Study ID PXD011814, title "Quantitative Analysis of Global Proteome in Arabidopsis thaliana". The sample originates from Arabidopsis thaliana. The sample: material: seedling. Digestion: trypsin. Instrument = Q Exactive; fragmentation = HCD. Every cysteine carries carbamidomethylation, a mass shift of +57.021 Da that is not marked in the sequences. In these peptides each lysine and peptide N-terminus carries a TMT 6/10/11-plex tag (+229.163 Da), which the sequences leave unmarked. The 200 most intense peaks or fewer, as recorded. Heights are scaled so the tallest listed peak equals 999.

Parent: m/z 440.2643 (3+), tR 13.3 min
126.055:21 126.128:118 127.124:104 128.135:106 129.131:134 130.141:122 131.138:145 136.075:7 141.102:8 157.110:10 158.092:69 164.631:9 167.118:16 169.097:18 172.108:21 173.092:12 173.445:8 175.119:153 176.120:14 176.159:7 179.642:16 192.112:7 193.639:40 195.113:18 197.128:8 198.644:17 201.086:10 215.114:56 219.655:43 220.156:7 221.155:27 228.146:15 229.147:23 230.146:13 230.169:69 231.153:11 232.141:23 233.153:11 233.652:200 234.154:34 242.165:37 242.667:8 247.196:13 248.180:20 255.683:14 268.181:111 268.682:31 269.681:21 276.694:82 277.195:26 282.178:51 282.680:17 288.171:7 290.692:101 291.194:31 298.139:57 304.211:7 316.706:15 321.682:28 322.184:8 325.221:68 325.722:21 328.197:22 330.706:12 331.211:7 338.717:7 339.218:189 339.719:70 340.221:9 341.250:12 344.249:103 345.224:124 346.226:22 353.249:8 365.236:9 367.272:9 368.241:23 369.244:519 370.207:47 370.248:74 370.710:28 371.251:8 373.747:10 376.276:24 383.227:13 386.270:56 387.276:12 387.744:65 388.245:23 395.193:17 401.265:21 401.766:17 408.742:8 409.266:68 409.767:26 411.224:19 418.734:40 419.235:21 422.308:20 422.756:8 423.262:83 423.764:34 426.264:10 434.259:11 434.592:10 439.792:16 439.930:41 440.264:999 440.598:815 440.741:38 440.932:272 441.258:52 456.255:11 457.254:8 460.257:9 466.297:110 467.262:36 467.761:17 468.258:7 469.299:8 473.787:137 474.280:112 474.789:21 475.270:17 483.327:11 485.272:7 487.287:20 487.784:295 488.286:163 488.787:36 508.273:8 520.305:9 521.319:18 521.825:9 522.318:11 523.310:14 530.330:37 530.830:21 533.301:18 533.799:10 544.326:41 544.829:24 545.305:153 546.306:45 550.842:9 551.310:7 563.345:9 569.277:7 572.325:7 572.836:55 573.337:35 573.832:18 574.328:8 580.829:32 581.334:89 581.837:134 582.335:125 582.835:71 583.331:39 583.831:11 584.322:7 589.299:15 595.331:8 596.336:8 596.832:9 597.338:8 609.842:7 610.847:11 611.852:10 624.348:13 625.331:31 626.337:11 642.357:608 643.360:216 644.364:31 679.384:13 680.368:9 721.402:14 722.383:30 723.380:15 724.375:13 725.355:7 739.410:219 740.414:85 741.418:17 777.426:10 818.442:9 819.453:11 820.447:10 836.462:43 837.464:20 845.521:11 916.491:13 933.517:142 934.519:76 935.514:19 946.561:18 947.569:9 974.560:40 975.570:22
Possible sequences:
1) RPPPPAEIGR [secure, 99%]
Modifications: only the fixed ones | Matched intensity: 71% | Precursor neutral mass: 1317.771 Da
Assigned peaks:
| m/z | ion |
|---|---|
| 126.128 | reporter ion |
| 127.124 | reporter ion |
| 128.135 | reporter ion |
| 129.131 | reporter ion |
| 130.141 | reporter ion |
| 131.138 | reporter ion |
| 141.102 | PA-CO internal |
| 157.110 | y_1-H2O |
| 158.092 | y_1-NH3 |
| 167.118 | PP-CO internal |
| 169.097 | PA internal |
| 173.092 | AE-CO internal |
| 175.119 | y_1 |
| 176.120 | y_1 isotope |
| 193.639 | b_1 2+ |
| 195.113 | PP internal |
| 201.086 | AE internal |
| 215.114 | y_2-NH3 |
| 230.169 | intact tag |
| 232.141 | y_2 |
| 233.652 | b_2-NH3 2+ |
| 234.154 | b_2-NH3 2+ isotope |
| 242.165 | b_2 2+ |
| 242.667 | b_2 2+ isotope |
| 282.178 | b_3-NH3 2+ |
| 282.680 | b_3-NH3 2+ isotope |
| 290.692 | b_3 2+ |
| 291.194 | b_3 2+ isotope |
| 298.139 | PAE internal |
| 321.682 | y_6 2+ |
| 322.184 | y_6 2+ isotope |
| 328.197 | y_3-NH3 |
| 330.706 | b_4-NH3 2+ |
| 331.211 | b_4-NH3 2+ isotope |
| 339.218 | b_4 2+ |
| 339.719 | b_4 2+ isotope |
| 340.221 | b_4 2+ 2nd isotope |
| 345.224 | y_3 |
| 346.226 | y_3 isotope |
| 370.207 | y_7 2+ |
| 370.710 | y_7 2+ isotope |
| 386.270 | b_1 |
| 387.276 | b_1 isotope |
| 387.744 | b_5 2+ |
| 388.245 | b_5 2+ isotope |
| 395.193 | PPAE internal |
| 411.224 | PAEI internal |
| 418.734 | y_8 2+ |
| 419.235 | y_8 2+ isotope |
| 423.262 | b_6 2+ |
| 423.764 | b_6 2+ isotope |
| 434.259 | p-H2O 3+ |
| 434.592 | p-H2O 3+ isotope |
| 440.264 | p 3+ |
| 440.598 | p 3+ isotope |
| 440.932 | p 3+ 2nd isotope |
| 456.255 | y_4-H2O |
| 460.257 | PPPPA internal |
| 466.297 | b_2-NH3 |
| 467.262 | y_9 2+ |
| 467.761 | y_9 2+ isotope |
| 483.327 | b_2 |
| 487.784 | b_7 2+ |
| 488.286 | b_7 2+ isotope |
| 488.787 | b_7 2+ 2nd isotope |
| 508.273 | PPAEI internal |
| 544.326 | b_8 2+ |
| 544.829 | b_8 2+ isotope |
| 545.305 | y_5 |
| 546.306 | y_5 isotope |
| 563.345 | b_3-NH3 |
| 572.836 | b_9 2+ |
| 573.337 | b_9 2+ isotope |
| 589.299 | PPPPAE internal |
| 624.348 | y_6-H2O |
| 625.331 | y_6-NH3 |
| 626.337 | y_6-NH3 isotope |
| 642.357 | y_6 |
| 643.360 | y_6 isotope |
| 644.364 | y_6 2nd isotope |
| 721.402 | y_7-H2O |
| 722.383 | y_7-NH3 |
| 723.380 | y_7-NH3 isotope |
| 739.410 | y_7 |
| 740.414 | y_7 isotope |
| 741.418 | y_7 2nd isotope |
| 836.462 | y_8 |
| 837.464 | y_8 isotope |
| 845.521 | b_6 |
| 916.491 | y_9-NH3 |
| 933.517 | y_9 |
| 934.519 | y_9 isotope |
| 935.514 | y_9 2nd isotope |
| 946.561 | a_7 |
| 947.569 | a_7 isotope |
| 974.560 | b_7 |
| 975.570 | b_7 isotope |